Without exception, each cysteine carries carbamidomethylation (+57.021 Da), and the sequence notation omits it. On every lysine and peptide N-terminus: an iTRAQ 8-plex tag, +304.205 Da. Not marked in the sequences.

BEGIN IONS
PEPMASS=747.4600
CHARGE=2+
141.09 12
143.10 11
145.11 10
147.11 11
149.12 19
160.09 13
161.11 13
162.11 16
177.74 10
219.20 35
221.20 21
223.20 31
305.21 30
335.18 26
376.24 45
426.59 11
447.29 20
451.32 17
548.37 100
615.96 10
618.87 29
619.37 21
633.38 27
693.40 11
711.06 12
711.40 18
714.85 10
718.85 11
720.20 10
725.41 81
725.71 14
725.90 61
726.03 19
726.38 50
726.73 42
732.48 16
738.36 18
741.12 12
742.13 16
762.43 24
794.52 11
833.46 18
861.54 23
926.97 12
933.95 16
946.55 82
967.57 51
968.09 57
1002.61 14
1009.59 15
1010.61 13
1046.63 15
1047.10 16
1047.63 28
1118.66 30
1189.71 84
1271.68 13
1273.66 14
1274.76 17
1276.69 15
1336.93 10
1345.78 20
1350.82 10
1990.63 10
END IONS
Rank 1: AASVEALPK
ID confidence: 99%
Lower-ranked matches: n/a
Modified residues: only the fixed ones; Chemical formula: C53[13C]14H116N16[15N]2O19; Intensity explained: 30%; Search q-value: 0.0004; Protein's organism: Phaeodactylum tricornutum; Residues whose order the peaks leave open: S3-V4
Fragment assignments: 305.21 cleaved tag | 376.24 b(1)+ | 447.29 b(2)+ | 451.32 y(1)+ | 548.37 y(2)+ | 633.38 b(4)+ | 732.48 y(4)+ | 762.43 b(5)+ | 833.46 b(6)+ | 861.54 y(5)+ | 946.55 b(7)+ | 1047.63 y(7)+ | 1118.66 y(8)+

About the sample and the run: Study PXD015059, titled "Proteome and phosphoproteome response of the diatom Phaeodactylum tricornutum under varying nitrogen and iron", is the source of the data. The origin of the sample is Phaeodactylum tricornutum. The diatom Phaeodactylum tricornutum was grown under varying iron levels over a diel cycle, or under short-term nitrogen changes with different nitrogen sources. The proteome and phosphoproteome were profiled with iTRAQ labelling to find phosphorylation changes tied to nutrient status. Sample conditions: material: cells. The digesting enzyme was trypsin. The mass spectrometer was LTQ Orbitrap Velos.